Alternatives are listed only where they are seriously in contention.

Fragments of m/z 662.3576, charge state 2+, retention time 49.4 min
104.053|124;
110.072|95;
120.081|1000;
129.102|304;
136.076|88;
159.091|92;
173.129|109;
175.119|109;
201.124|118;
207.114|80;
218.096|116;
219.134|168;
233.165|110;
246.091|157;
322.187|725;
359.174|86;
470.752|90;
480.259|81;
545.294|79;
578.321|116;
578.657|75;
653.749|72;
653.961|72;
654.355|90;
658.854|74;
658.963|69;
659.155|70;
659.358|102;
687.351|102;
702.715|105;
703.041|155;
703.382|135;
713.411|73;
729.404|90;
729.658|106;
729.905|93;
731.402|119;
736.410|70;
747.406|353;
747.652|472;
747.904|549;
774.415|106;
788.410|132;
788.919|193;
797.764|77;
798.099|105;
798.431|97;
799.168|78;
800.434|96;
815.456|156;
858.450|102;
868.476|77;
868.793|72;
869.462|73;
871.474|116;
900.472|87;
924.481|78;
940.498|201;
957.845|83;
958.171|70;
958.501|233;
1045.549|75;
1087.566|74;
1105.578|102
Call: NMLKEALASFLS (prob. 0.90)
PTMs: none
Elemental formula: C59H98N14O18S
Mass error: +7.7 ppm
Intensity explained: 31%
Cleavages seen: 7 of 11
From protein: RNA polymerase, sigma-24 subunit, ECF subfamily (Amuc_1836, B2UN43)
Protein positions: 186-197
Precursor neutral mass: 1322.701 Da
Stretches of unproven order: N1-M2, K4-A6, L11-S12
Ions assigned: 104.05 [Imm-M] | 120.08 [Imm-F] | 201.12 [y2-H2O] | 218.10 [a2] | 219.13 [y2] | 246.09 [b2] | 359.17 [b3] | 470.75 [b9-H2O^2] | 659.36 [a6] | 687.35 [b6] | 800.43 [b7] | 871.47 [b8] | 940.50 [b9-H2O] | 958.50 [b9] | 1087.57 [b10-H2O] | 1105.58 [b10]

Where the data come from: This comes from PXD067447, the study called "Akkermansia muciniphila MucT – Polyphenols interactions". Sample species: Akkermansia muciniphila ATCC BAA-835. The proteins had been digested by trypsin. The peptide ions were fragmented by HCD; the mass spectrometer was Orbitrap Exploris 480.